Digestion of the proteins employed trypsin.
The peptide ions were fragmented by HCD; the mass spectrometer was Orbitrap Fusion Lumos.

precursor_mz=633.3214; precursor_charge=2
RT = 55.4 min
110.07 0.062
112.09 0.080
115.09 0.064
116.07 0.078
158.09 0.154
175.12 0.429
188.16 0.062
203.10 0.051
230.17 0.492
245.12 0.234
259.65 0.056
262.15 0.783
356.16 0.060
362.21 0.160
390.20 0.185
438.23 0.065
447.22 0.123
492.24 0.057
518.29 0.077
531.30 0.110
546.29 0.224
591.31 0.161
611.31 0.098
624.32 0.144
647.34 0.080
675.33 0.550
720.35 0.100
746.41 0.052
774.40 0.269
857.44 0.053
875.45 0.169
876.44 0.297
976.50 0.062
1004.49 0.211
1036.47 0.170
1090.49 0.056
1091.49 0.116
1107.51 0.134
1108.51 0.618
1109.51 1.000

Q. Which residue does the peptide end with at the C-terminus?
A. R, that is, arginine.

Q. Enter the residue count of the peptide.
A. 9 residues.

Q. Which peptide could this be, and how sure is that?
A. [TMT6plex]-C[Carbamidomethyl]GVEVTESR 99%

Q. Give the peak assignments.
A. 175.12: y1, 262.15: y2, 492.24: y4, 591.31: y5, 720.35: y6, 876.44: y8, 390.20: b1, 447.22: b2, 546.29: b3, 675.33: b4, 774.40: b5, 875.45: b6, 1004.49: b7, 158.09: y1-NH3, 245.12: y2-NH3, 857.44: b6-H2O, 362.21: a1, 518.29: a3, 647.34: a4, 746.41: a5, 976.50: a7, 624.32: prec-H2O^2, 112.09: imm. R-NH3, 230.17: whole tag

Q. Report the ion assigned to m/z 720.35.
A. The ion y6 gives the peak at m/z 720.35; it corresponds to the last 6 residues (EVTESR), charge 1+.

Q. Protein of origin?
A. DNA-directed RNA polymerase subunit gamma (rpoC1, P42079), residues 88 to 96.

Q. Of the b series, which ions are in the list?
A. b1, b2, b3, b4, b5, b6 and b7.

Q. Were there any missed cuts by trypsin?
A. It has none.